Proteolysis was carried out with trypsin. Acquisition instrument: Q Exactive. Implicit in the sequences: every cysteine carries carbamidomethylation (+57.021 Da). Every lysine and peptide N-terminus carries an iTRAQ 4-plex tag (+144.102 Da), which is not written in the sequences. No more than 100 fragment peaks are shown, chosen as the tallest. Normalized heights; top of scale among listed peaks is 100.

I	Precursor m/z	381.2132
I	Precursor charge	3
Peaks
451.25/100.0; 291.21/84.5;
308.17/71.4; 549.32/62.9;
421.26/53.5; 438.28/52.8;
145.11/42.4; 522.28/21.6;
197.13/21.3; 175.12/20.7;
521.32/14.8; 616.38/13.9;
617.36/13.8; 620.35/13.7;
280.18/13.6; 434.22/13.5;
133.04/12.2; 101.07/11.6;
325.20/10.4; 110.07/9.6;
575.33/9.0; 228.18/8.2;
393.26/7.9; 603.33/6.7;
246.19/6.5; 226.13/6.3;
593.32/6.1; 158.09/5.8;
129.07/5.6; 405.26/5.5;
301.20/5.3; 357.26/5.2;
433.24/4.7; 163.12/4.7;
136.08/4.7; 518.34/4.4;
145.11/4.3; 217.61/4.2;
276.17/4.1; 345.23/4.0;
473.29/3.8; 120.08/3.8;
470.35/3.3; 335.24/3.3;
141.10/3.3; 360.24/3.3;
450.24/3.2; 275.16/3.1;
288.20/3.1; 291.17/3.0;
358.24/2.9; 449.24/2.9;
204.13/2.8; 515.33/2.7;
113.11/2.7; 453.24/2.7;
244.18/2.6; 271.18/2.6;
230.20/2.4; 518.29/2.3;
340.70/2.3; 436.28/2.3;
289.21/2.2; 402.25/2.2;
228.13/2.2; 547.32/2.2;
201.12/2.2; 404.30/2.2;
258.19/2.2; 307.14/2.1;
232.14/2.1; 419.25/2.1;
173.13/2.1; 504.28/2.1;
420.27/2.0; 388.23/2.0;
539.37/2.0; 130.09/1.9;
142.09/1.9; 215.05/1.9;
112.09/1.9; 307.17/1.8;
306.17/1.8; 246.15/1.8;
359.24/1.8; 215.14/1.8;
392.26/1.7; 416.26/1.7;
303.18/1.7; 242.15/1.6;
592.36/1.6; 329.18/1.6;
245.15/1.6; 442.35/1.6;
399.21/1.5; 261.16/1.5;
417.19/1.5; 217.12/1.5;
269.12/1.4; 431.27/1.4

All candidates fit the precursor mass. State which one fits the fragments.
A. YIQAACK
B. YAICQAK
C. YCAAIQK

A, i.e. YIQAACK. Number of matched b and y ions: 9 for A, 2 for B and 2 for C.

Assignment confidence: 0.99
Assigned peaks: 101.07 = immonium Q; 133.04 = immonium C(cam); 136.08 = immonium Y; 145.11 = whole tag; 217.61 = y2-NH3++; 226.13 = y2++; 242.15 = internal IQ; 280.18 = a1; 291.21 = y1; 308.17 = b1; 393.26 = a2; 421.26 = b2; 433.24 = y2-H2O; 434.22 = y2-NH3; 451.25 = y2; 521.32 = a3; 522.28 = y3; 549.32 = b3; 592.36 = a4; 593.32 = y4; 603.33 = b4-NH3; 620.35 = b4